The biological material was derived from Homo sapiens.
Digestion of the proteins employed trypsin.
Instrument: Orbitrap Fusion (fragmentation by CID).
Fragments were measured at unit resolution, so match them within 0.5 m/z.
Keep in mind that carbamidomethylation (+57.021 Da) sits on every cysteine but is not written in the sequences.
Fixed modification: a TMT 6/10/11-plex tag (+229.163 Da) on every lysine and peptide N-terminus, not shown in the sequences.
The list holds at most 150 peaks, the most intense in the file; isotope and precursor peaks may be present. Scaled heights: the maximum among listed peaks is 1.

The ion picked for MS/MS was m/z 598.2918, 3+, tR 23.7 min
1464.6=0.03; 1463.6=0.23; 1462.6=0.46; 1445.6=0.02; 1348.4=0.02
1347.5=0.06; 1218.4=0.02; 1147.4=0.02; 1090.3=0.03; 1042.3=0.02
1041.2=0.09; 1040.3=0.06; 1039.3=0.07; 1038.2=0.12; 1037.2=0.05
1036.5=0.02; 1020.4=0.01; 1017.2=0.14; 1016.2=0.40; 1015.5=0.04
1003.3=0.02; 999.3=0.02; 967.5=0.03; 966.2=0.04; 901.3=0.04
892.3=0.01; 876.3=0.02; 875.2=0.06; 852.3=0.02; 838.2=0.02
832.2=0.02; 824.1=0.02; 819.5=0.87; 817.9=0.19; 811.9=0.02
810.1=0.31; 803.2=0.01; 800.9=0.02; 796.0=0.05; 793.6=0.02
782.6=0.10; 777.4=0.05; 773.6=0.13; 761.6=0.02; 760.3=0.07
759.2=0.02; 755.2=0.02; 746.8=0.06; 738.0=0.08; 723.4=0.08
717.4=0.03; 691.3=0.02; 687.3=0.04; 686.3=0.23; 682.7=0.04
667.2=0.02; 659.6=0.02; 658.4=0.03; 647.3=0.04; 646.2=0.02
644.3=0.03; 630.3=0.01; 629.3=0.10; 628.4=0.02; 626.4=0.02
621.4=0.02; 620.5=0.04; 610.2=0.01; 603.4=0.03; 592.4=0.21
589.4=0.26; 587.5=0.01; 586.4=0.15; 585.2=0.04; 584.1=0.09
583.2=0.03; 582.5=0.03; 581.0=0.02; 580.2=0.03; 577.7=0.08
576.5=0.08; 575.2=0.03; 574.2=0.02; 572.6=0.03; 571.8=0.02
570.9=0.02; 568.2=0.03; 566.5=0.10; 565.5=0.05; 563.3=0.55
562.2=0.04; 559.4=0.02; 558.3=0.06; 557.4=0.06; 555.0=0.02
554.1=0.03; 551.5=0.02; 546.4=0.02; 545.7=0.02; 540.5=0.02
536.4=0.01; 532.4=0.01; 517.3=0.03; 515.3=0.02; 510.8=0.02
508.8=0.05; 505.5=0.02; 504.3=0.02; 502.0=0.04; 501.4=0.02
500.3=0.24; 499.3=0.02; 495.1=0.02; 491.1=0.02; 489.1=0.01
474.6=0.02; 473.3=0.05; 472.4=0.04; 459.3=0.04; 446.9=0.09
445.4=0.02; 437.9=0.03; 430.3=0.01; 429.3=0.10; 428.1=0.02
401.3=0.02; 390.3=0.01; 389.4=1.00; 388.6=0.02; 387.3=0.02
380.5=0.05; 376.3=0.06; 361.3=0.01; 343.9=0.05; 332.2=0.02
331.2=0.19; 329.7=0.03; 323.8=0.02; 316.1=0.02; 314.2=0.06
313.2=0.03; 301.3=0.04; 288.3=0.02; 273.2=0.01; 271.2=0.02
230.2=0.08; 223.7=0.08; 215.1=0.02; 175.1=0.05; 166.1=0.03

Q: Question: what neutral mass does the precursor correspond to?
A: 1791.854 Da, found by subtracting 1.00728 from the m/z and multiplying the difference by 3.

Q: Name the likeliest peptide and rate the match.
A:
1. AQAWSQDMAEDRR | almost certain

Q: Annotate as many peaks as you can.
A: 175.1 = y1, 301.3 = b1, 313.2 = y2-H2O, 331.2 = y2, 389.4 = y6 2+, 429.3 = b2, 430.3 = b2 13C, 446.9 = y7 2+, 472.4 = a3, 500.3 = b3, 501.4 = b3 13C, 510.8 = y8 2+, 575.2 = y4, 592.4 = prec-H2O 3+, 629.3 = y5-NH3, 630.3 = y5-NH3 13C, 646.2 = y5, 647.3 = y10 2+, 686.3 = b4, 687.3 = b4 13C, 746.8 = y12 2+, 773.6 = b5, 777.4 = y6, 810.1 = b12 2+, 1016.2 = b7, 1017.2 = b7 13C, 1462.6 = b11, 1463.6 = b11 13C

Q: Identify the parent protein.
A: Cullin-7 (CUL7, Q14999), residues 993 to 1005.

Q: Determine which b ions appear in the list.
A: b1, b2, b3, b4, b5, b7, b11 and b12.